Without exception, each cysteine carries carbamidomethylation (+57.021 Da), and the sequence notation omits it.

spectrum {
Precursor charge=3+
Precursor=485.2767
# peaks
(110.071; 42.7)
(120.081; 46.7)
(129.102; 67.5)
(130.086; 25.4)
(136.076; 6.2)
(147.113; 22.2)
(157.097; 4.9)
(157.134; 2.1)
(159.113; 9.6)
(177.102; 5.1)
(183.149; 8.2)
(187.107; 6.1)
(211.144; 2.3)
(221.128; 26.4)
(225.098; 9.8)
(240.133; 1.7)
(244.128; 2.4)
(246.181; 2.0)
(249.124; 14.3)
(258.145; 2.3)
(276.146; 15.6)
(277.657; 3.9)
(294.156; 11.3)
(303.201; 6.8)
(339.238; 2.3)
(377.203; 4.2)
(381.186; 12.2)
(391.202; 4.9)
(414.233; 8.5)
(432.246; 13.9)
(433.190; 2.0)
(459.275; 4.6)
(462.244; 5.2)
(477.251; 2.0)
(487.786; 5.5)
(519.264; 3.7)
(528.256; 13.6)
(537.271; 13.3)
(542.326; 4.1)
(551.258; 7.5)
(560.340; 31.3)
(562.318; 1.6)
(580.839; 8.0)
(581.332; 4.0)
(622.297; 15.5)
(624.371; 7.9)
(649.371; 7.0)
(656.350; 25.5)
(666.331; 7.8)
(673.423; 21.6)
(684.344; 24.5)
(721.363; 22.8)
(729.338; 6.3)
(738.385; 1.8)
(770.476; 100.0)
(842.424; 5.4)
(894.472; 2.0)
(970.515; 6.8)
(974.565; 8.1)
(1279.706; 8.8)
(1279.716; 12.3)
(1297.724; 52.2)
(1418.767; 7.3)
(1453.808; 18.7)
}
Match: GVHSVGFPLKEGVK
Probability: 99%
Modified residues: none
Chemical formula: C67H108N18O18
Precursor mass error: -0.4 ppm
Share of listed intensity explained: 81%
Measured neutral mass: 1452.808 Da
Residues whose order the peaks leave open: G1-V2
Assignments:
770.476 → y7
129.102 → a2
1297.724 → y12
120.081 → Imm-F
110.071 → Imm-H
560.340 → y5
656.350 → a7
130.086 → y1-NH3
684.344 → b7
147.113 → y1
673.423 → y6
1453.808 → p
276.146 → b3-H2O
432.246 → y4
537.271 → b6
1279.716 → y12-H2O
381.186 → b4
294.156 → b3
225.098 → internal HS
159.113 → internal SV-CO
414.233 → y4-H2O
183.149 → internal PL-CO
974.565 → y9
580.839 → y11++
624.371 → internal PLKEGV
666.331 → b7-H2O
649.371 → y12++
303.201 → y3
187.107 → internal SV
487.786 → y9++
462.244 → b5-H2O
391.202 → b8++
157.097 → b2
459.275 → y8++
542.326 → y5-H2O
519.264 → b6-H2O
244.128 → internal SVG
211.144 → internal PL
339.238 → internal PLK
258.145 → internal KE
894.472 → b9
246.181 → y2
240.133 → internal KE-H2O

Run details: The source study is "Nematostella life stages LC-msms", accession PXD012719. The specimen is from Nematostella vectensis. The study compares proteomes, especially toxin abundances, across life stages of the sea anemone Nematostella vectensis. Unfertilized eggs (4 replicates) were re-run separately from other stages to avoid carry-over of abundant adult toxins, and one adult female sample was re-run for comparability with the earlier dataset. The protease used was trypsin. The spectra were recorded on Q Exactive. Peaks come from MaxQuant's processed lists, in which most multiply charged fragments are given as 1+.